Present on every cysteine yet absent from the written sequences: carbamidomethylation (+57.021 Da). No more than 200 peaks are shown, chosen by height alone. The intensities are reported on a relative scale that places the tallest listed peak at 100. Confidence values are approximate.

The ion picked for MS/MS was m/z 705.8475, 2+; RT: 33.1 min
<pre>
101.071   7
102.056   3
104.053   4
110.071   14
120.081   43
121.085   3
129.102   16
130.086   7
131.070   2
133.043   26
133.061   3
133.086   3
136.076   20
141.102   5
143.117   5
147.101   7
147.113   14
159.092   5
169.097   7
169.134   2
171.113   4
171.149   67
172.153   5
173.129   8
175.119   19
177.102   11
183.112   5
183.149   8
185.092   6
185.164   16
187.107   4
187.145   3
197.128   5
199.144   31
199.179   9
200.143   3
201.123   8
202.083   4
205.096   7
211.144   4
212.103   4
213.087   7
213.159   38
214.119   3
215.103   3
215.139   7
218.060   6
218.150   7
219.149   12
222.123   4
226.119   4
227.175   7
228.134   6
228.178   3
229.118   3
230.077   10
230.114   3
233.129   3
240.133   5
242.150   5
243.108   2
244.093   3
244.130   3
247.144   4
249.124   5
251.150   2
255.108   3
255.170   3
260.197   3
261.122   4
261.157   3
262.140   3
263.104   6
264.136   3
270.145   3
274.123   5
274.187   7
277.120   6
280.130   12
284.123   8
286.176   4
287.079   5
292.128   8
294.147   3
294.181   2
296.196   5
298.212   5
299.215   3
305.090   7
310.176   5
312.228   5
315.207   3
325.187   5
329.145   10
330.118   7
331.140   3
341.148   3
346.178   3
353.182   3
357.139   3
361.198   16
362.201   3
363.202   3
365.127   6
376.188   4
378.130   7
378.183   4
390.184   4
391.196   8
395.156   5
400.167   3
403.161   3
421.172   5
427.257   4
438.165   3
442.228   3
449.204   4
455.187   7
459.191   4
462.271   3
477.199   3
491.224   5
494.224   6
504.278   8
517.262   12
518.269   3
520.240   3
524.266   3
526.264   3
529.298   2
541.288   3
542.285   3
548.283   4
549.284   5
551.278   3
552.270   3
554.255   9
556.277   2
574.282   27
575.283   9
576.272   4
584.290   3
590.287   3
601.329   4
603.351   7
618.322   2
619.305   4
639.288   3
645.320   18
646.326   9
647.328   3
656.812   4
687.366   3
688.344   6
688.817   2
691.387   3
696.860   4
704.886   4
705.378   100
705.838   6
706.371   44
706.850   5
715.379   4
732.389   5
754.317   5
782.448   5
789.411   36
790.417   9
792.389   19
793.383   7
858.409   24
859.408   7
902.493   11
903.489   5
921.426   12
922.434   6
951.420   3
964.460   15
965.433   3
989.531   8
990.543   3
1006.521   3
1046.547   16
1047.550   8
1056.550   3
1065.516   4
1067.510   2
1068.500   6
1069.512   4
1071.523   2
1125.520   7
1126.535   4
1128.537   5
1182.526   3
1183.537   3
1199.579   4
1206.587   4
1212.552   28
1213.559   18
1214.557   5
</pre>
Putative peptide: VVSGFEFAGPSDAK [high]
Precursor mass error: -1.6 ppm
Measured neutral mass: 1409.680 Da
Residues whose order the peaks leave open: P10-D12
Peaks accounted for:
- Imm-E, 102.056
- Imm-F, 120.081
- Imm-F isotope, 121.085
- y1-H2O, 129.102
- y1-NH3, 130.086
- y1, 147.113
- a2, 171.149
- a2 isotope, 172.153
- b2, 199.144
- y2-NH3, 201.123
- y2, 218.150
- int AGP, 226.119
- int VSG, 244.130
- b3, 286.176
- int SGF, 292.128
- b4-H2O, 325.187
- int GPSD, 357.139
- int VSGF, 391.196
- int SGFE, 421.172
- y5, 517.262
- y5 isotope, 518.269
- y11-H2O++, 554.255
- y6-H2O, 556.277
- y6, 574.282
- y6 isotope, 575.283
- b6, 619.305
- y7, 645.320
- y7 isotope, 646.326
- y7 2nd isotope, 647.328
- y8, 792.389
- y9, 921.426
- y9 isotope, 922.434
- y10, 1068.500
- y10 isotope, 1069.512
- y11, 1125.520
- y12, 1212.552
- y12 isotope, 1213.559
- y12 2nd isotope, 1214.557

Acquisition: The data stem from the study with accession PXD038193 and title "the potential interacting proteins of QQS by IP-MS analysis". The sample under study is from Arabidopsis thaliana. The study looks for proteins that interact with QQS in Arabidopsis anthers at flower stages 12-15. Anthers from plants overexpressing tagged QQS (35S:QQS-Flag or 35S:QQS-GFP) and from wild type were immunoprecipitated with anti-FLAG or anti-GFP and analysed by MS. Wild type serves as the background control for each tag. The proteins were cleaved with trypsin. MS instrument: LTQ | fragmentation: HCD.